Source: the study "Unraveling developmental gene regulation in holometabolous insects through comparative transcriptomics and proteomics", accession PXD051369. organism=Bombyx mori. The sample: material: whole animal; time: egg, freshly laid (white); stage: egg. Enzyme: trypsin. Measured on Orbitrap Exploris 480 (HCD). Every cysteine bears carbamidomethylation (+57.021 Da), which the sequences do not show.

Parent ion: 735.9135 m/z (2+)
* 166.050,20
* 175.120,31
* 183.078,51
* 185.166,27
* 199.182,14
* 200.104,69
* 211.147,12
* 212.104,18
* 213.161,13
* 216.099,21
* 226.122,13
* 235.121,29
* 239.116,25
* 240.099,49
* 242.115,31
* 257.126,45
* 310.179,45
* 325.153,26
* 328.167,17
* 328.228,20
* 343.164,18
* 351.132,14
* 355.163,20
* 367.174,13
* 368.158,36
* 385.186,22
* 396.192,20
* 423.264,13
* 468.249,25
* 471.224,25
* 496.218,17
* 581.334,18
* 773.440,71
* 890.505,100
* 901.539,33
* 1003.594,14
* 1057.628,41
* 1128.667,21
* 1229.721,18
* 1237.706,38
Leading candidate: (ac)-AQTAGVKPMTIVGR
Probability correct: 0.99
Molecular formula: C63H111N19O19S; Error: +6.8 ppm; Explained intensity: 29%; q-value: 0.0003; Protein: Uncharacterized protein (778510, A0FDR2); Location: 2-15; Measured neutral mass: 1469.812 Da; Order not fixed by the main ion series: A1-Q2, P8-G13
Peak annotations: 175.120 -> y(1), 242.115 -> b(2), 325.153 -> b(3)-H2O, 343.164 -> b(3), 396.192 -> b(4)-H2O, 471.224 -> b(5), 773.440 -> y(7), 901.539 -> y(8), 1057.628 -> y(10), 1128.667 -> y(11), 1229.721 -> y(12)
Likely co-fragmented peptide: AQQQQQQQPHIPQELLYK/3 at m/z 735.72, with 200.104 -> b(2), 310.179 -> y(2), 328.167 -> b(3), 423.264 -> y(3), 890.505 -> y(7), 1003.594 -> y(8), 1237.706 -> y(10)